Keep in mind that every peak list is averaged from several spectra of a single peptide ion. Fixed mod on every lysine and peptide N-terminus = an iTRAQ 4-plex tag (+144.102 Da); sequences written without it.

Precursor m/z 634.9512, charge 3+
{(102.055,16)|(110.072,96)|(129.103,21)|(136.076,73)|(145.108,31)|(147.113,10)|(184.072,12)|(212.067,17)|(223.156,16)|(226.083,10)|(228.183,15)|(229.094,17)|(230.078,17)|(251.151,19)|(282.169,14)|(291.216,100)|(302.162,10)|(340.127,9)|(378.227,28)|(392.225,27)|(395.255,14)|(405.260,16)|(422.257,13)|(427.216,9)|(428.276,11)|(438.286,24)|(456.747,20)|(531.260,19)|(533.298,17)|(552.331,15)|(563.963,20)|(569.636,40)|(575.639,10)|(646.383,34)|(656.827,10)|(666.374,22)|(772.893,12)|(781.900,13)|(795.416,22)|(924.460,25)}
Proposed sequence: HIS[Phospho]S[Phospho]IHEENNFK
Posterior probability: 0.99
Monoisotopic mass: 1901.8318 Da
Stretches of unproven order: S3-I5
Fragment assignments:
- 291.216: y1
- 438.286: y2
- 552.331: y3
- 666.374: y4
- 795.416: y5
- 924.460: y6
- 531.260: y7(2+)
- 282.169: b1
- 395.255: b2
- 102.055: immonium E
- 110.072: immonium H
- 145.108: cleaved tag

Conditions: Material from Plasmodium falciparum was analysed. Fragmented by HCD.